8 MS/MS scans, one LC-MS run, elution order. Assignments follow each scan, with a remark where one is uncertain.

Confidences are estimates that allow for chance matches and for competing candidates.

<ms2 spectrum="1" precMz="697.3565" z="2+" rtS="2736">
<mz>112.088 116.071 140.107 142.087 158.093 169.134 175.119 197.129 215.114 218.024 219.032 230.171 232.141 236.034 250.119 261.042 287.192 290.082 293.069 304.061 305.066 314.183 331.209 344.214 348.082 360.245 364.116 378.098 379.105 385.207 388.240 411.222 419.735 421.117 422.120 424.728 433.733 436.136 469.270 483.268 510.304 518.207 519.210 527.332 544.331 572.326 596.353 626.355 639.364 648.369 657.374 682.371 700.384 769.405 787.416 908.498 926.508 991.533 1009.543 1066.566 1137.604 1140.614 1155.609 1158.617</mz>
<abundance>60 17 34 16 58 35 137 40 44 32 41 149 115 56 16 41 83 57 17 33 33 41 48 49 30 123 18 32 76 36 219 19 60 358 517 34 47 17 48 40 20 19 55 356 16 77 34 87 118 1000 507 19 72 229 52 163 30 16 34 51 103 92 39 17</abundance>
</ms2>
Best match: [TMT6plex]-GTPSQS[Phospho]PVVGR (prob. 0.99)
Organism: Mus musculus
Labelled peaks: 112.088: R-NH3 immonium, 158.093: y1-NH3, 169.134: internal PV-CO, 175.119: y1, 197.129: internal PV, 215.114: y2-NH3, 230.171: intact tag, 232.141: y2, 287.192: b1, 314.183: y3-NH3, 331.209: y3, 360.245: a2, 388.240: b2, 510.304: y5-NH3, 527.332: y5, 544.331: a4, 572.326: b4, 596.353: y6-H3PO4, 648.369: precursor-H3PO4^2, 682.371: b5-H2O, 700.384: b5, 769.405: b6-H3PO4, 908.498: y9-H3PO4, 1009.543: y10-H3PO4

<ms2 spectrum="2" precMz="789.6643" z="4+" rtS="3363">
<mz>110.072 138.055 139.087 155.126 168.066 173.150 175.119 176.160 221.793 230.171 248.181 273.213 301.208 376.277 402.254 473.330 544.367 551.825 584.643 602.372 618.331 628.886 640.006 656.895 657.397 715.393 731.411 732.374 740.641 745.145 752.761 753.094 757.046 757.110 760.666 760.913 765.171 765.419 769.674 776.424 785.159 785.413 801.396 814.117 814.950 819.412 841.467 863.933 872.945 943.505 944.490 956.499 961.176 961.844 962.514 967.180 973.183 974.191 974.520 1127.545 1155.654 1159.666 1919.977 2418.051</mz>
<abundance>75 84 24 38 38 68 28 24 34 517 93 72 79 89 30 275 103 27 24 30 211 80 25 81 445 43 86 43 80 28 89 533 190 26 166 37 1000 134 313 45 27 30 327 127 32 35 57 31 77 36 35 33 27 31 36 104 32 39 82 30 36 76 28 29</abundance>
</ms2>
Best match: [TMT6plex]-ATTDNSPS[Phospho]SK[TMT6plex]AEDGPAK[TMT6plex]EEPK[TMT6plex] (prob. 0.40); alternatively [TMT6plex]-ATTDNS[Phospho]PSSK[TMT6plex]AEDGPAK[TMT6plex]EEPK[TMT6plex] (prob. 0.35); alternatively [TMT6plex]-ATTDNSPSS[Phospho]K[TMT6plex]AEDGPAK[TMT6plex]EEPK[TMT6plex] (prob. 0.25)
Organism: Mus musculus
Labelled peaks (first sequence): 230.171: intact tag, 273.213: a1, 301.208: b1, 376.277: y1, 402.254: b2, 473.330: y2, 602.372: y3, 618.331: b4, 628.886: y7^2, 657.397: y8^2, 715.393: b10-H3PO4^2, 731.411: y4, 732.374: b5, 765.171: precursor-H3PO4^4, 765.419: precursor-H3PO4^4 13C, 785.159: precursor-H2O^4, 785.413: precursor-NH3^4, 801.396: b6-H2O, 814.950: y11^2, 819.412: b6, 872.945: b13-H3PO4^2

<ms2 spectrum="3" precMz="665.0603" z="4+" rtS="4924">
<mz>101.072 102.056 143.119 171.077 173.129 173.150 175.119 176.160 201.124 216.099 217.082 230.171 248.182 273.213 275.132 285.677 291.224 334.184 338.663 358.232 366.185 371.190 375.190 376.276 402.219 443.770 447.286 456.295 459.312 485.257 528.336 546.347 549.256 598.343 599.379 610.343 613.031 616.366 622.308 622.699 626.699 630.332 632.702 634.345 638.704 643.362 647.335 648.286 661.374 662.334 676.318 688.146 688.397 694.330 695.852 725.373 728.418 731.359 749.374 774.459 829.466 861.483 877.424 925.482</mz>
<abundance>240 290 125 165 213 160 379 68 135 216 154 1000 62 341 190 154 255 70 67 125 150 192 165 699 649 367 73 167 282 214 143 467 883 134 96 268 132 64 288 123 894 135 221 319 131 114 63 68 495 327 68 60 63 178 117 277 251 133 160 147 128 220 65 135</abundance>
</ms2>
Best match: [TMT6plex]-GDM[Oxidation]ISQS[Phospho]GLSNSTESLDSM[Oxidation]K[TMT6plex] (prob. 0.70); alternatively [TMT6plex]-GDM[Oxidation]ISQSGLS[Phospho]NSTESLDSM[Oxidation]K[TMT6plex] (prob. 0.10); alternatively [TMT6plex]-GDM[Oxidation]ISQSGLSNS[Phospho]TESLDSM[Oxidation]K[TMT6plex] (prob. 0.05)
Organism: Mus musculus
Labelled peaks (first sequence): 101.072: Q immonium, 102.056: E immonium, 230.171: intact tag, 376.276: y1, 402.219: b2, 459.312: y2-CH4SO, 485.257: b3-CH4SO, 546.347: y3-CH4SO, 549.256: b3, 598.343: b4-CH4SO, 610.343: y3, 634.345: a4, 661.374: y4-CH4SO, 662.334: b4, 725.373: y4, 731.359: b5-H2O, 749.374: b5, 774.459: y5-CH4SO, 877.424: b6, 925.482: y6

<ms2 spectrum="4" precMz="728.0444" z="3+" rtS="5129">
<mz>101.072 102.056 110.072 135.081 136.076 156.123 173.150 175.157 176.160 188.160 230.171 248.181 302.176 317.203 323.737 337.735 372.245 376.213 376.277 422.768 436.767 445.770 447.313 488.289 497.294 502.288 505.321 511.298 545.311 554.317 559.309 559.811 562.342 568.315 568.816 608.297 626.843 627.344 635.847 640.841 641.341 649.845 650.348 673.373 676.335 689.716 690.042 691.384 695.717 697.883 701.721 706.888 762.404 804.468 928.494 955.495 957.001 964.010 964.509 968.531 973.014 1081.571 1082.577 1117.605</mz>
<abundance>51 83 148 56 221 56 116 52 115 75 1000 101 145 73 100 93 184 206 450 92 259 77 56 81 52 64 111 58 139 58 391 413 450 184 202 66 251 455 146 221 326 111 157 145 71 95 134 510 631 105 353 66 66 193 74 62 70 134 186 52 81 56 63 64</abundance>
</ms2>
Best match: [TMT6plex]-SK[TMT6plex]S[Phospho]EMNYIEGEK[TMT6plex] (prob. 0.98)
Organism: Mus musculus
Labelled peaks: 102.056: E immonium, 136.076: Y immonium, 230.171: intact tag, 317.203: b1, 337.735: b2^2, 372.245: b3-H3PO4^2, 376.277: y1, 436.767: b4-H3PO4^2, 488.289: y2-NH3, 502.288: b5-H3PO4^2, 505.321: y2, 545.311: y3-NH3, 559.309: b6-H3PO4^2, 559.811: b6-H3PO4^2 13C, 562.342: y3, 608.297: b6^2, 640.841: b7-H3PO4^2, 641.341: b7-H3PO4^2 13C, 673.373: y4-H2O, 691.384: y4, 804.468: y5, 1081.571: y7, 1082.577: y7 13C, 1117.605: b6-H3PO4

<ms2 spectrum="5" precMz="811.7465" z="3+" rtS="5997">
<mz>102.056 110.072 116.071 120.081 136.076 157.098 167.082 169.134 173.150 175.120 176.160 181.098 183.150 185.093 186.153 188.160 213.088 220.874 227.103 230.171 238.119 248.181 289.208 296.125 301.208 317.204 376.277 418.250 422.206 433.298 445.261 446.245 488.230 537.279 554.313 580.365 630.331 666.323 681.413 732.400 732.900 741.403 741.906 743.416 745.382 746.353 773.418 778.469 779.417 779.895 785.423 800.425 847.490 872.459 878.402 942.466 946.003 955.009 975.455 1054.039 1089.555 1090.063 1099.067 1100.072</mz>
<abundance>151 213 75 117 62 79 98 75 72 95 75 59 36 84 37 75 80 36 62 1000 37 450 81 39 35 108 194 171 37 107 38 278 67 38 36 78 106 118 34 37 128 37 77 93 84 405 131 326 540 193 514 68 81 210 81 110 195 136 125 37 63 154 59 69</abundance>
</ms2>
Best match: [TMT6plex]-SEPSLEPESFRS[Phospho]PTFGK[TMT6plex] (prob. 0.90); alternatively [TMT6plex]-SEPSLEPES[Phospho]FRSPTFGK[TMT6plex] (prob. 0.10)
Organism: Mus musculus
Labelled peaks (first sequence): 102.056: E immonium, 120.081: F immonium, 230.171: intact tag, 289.208: a1, 317.204: b1, 376.277: y1, 418.250: a2, 433.298: y2, 446.245: b2, 580.365: y3, 630.331: b4, 681.413: y4, 732.400: y11-H3PO4^2, 743.416: b5, 778.469: y5, 847.490: y6-H3PO4, 872.459: b6

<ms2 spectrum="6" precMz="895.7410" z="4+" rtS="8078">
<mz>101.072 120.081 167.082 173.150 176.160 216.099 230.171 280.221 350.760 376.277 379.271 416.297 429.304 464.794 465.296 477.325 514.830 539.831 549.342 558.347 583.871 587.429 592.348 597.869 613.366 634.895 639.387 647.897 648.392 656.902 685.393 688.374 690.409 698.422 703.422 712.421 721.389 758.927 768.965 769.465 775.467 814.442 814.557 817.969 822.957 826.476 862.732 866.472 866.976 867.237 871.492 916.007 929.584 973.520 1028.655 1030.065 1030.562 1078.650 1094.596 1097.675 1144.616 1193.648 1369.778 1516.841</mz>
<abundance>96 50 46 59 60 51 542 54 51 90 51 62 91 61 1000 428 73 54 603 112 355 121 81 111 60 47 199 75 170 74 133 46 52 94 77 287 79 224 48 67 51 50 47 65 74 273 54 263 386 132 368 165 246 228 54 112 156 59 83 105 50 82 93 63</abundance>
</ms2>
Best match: [TMT6plex]-K[TMT6plex]LGGDVS[Phospho]PTQIDVSQFGSFK[TMT6plex]EDTK[TMT6plex] (prob. 0.99)
Organism: Mus musculus
Labelled peaks: 101.072: Q immonium, 120.081: F immonium, 216.099: internal SQ, 230.171: intact tag, 350.760: b2^2, 376.277: y1, 379.271: b3^2, 465.296: b5^2, 477.325: y2, 514.830: b6^2, 539.831: y5^2, 549.342: b7-H3PO4^2, 587.429: b1, 592.348: y3, 597.869: b8-H3PO4^2, 613.366: y6^2, 648.392: b9-H3PO4^2, 685.393: y8^2, 688.374: b9-H2O^2, 712.421: b10-H3PO4^2, 721.389: y4, 758.927: y9^2, 768.965: b11-H3PO4^2, 769.465: b11-H3PO4^2 13C, 814.442: y10-NH3^2, 814.557: b4, 822.957: y10^2, 826.476: b12-H3PO4^2, 866.472: y11^2, 866.976: y11^2 13C, 916.007: y12^2, 929.584: b5, 973.520: y13^2, 1028.655: b6, 1030.065: y14^2, 1030.562: y14^2 13C, 1078.650: y5, 1097.675: b7-H3PO4, 1144.616: y16^2, 1369.778: y8, 1516.841: y9

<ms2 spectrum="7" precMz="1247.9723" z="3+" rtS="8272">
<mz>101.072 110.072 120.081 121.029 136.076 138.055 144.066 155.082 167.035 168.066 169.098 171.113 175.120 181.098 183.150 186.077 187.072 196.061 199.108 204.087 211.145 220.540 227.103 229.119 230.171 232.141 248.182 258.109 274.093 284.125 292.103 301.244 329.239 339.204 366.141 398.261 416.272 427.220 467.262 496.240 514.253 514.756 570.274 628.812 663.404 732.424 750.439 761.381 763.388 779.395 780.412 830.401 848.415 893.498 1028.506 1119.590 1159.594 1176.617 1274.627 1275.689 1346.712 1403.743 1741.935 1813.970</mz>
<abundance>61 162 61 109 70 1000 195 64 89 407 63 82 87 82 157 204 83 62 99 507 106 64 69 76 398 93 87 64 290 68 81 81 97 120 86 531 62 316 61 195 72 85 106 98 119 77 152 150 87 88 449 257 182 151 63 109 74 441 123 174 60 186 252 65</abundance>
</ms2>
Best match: [TMT6plex]-VS[Phospho]PPASPTLDVELGAGEAPLQGAVGPELPLGGSHGR (prob. 0.90)
Organism: Mus musculus
Labelled peaks: 101.072: Q immonium, 110.072: H immonium, 155.082: internal GP, 169.098: internal PA, 171.113: internal LG, 175.120: y1, 181.098: internal PT-H2O, 183.150: internal PL-CO, 187.072: internal GE, 199.108: internal PT, 211.145: internal PL, 227.103: internal PE, 229.119: internal LD, 230.171: intact tag, 232.141: y2, 258.109: internal AGE, 284.125: internal GPE, 301.244: a1, 329.239: b1, 339.204: internal PLQ, 398.261: b2-H3PO4, 427.220: internal PTLD, 467.262: internal PLQGA, 496.240: b2, 570.274: y6, 663.404: b5-H3PO4, 750.439: b6-H3PO4, 761.381: b5, 763.388: y8-NH3, 780.412: y8, 830.401: b6-H2O, 848.415: b6, 893.498: y9, 1028.506: b8-H2O, 1119.590: y11, 1159.594: b9, 1176.617: y12, 1274.627: b10, 1275.689: y13, 1346.712: y14, 1403.743: y15, 1741.935: y18

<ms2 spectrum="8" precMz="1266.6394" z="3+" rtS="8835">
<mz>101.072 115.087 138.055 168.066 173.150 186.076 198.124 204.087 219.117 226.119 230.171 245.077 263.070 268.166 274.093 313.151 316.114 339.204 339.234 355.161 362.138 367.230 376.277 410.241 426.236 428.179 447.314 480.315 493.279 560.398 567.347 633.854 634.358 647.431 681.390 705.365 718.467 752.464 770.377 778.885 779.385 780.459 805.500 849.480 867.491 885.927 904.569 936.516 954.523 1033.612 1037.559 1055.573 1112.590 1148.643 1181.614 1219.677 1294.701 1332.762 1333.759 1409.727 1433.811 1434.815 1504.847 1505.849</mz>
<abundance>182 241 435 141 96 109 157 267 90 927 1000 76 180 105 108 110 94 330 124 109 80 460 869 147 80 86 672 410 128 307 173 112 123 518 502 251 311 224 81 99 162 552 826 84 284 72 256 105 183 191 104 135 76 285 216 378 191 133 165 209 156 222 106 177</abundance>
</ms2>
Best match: [TMT6plex]-HLSNVSSTGS[Phospho]IDM[Oxidation]VDSPQLATLADEVSASLAK[TMT6plex] (prob. 0.98)
Organism: Mus musculus
Labelled peaks: 101.072: Q immonium, 198.124: internal PQ-CO, 226.119: internal PQ, 230.171: intact tag, 245.077: internal DE, 263.070: internal DM[Oxidation], 313.151: internal SPQ, 316.114: internal ADE, 339.204: internal PQL, 339.234: a1, 362.138: internal DM[Oxidation]V, 367.230: b1, 376.277: y1, 410.241: internal PQLA, 426.236: internal SPQL, 428.179: internal DSPQ, 447.314: y2, 480.315: b2, 560.398: y3, 567.347: b3, 647.431: y4, 681.390: b4, 705.365: b12-H3PO4^2, 718.467: y5, 752.464: a5, 778.885: b13-H3PO4^2, 779.385: b13-H3PO4^2 13C, 780.459: b5, 805.500: y6, 849.480: b6-H2O, 867.491: b6, 885.927: b15-H3PO4^2, 904.569: y7, 936.516: b7-H2O, 954.523: b7, 1033.612: y8, 1037.559: b8-H2O, 1055.573: b8, 1112.590: b9, 1148.643: y9, 1181.614: b10-H3PO4, 1219.677: y10, 1294.701: b11-H3PO4, 1332.762: y11, 1333.759: y11 13C, 1409.727: b12-H3PO4, 1433.811: y12, 1434.815: y12 13C, 1504.847: y13, 1505.849: y13 13C

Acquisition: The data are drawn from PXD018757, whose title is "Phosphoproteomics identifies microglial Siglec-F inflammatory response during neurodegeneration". The sample was taken from Mus musculus. Phosphoproteomics of mouse models of neurodegeneration (CK-p25, 5XFAD, Tau P301S) in hippocampus and cortex, compared with wild-type or control mice. TMT-multiplexed peptides were enriched for phosphotyrosine, MAPK/CDK substrate motifs or global phosphopeptides. Urea lysis, trypsin digestion, TMT 6/10-plex labelling, pTyr IP plus IMAC, pSer/pThr motif IP, high-pH fractionation, Fe-NTA; nanoLC-MS/MS on Q Exactive Plus/HF-X Orbitrap, HCD. Conditions of this sample: method: TMT labelled, phosphopeptide enrichment, LC-MS/MS. For digestion, trypsin was used. Acquired with HCD fragmentation.